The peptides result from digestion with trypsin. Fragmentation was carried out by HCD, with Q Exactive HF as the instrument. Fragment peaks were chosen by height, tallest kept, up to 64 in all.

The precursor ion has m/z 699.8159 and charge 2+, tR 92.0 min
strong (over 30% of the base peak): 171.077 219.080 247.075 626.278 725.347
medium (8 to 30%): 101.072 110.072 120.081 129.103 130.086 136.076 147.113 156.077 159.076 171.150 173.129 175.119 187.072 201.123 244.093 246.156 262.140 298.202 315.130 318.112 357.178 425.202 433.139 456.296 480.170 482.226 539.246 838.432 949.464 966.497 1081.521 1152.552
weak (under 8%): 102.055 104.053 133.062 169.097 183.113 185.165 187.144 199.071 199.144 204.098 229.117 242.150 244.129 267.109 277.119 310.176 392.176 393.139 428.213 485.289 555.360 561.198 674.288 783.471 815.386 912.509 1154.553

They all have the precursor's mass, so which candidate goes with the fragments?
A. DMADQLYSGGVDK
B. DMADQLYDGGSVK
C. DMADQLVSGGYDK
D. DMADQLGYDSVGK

Option C.

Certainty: confident, 99%
Peak annotations: 101.072 [Q immonium], 104.053 [M immonium], 129.103 [y1-H2O], 130.086 [y1-NH3], 136.076 [Y immonium], 147.113 [y1], 159.076 [int(AD-CO)], 187.072 [int(AD)], 219.080 [a2], 242.150 [int(QL)], 244.093 [int(DQ)], 244.129 [y2-H2O], 247.075 [b2], 262.140 [y2], 315.130 [int(ADQ)], 318.112 [b3], 357.178 [int(DQL)], 393.139 [int(GGYD)], 425.202 [y3], 428.213 [int(ADQL)], 433.139 [b4], 482.226 [y4], 539.246 [y5], 561.198 [b5], 626.278 [y6], 674.288 [b6], 725.347 [y7], 838.432 [y8], 949.464 [y9-NH3], 966.497 [y9], 1081.521 [y10], 1152.552 [y11]